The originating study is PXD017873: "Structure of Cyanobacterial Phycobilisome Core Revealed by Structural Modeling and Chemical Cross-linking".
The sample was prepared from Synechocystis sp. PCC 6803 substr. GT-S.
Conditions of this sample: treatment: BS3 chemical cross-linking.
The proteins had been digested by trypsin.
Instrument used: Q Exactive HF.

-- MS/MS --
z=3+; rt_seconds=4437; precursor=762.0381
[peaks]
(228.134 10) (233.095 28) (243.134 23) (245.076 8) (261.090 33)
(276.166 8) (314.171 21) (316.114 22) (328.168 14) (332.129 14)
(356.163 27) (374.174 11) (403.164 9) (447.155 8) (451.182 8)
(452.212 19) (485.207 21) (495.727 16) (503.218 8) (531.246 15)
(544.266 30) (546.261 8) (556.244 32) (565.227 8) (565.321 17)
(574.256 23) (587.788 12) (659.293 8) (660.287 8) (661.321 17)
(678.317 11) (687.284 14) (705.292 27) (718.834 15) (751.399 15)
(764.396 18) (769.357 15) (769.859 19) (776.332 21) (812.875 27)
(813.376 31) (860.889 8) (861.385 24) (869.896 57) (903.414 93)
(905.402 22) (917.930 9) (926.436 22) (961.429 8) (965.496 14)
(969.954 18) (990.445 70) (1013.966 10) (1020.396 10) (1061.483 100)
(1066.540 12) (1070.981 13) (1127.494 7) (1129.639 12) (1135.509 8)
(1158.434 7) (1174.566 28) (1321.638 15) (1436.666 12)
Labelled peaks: 751.399 -> y7 | 965.496 -> y9 +DV | 1066.540 -> y10 +T | 314.171 -> b3 +LAE | 1321.638 -> y13-NH3 | 661.321 -> y13-NH3(2+)
Likeliest peptide: LAEAVAEDFSNATDVADYLAAK
Probability: 0.60
Close rivals: none found
Looks chimeric with: EMIEAMAEDSSLNSTDFIASPFDHMTR (4+, m/z 762.09): 261.090 -> b2 | 276.166 -> y2 | 374.174 -> b3 | 503.218 -> b4 | 544.266 -> y4 | 574.256 -> b5 | 659.293 -> y5 | 705.292 -> b6 | 776.332 -> b7 | 903.414 -> y7 | 990.445 -> y8 | 1020.396 -> b9 | 1061.483 -> y9 | 1174.566 -> y10 | 1436.666 -> y12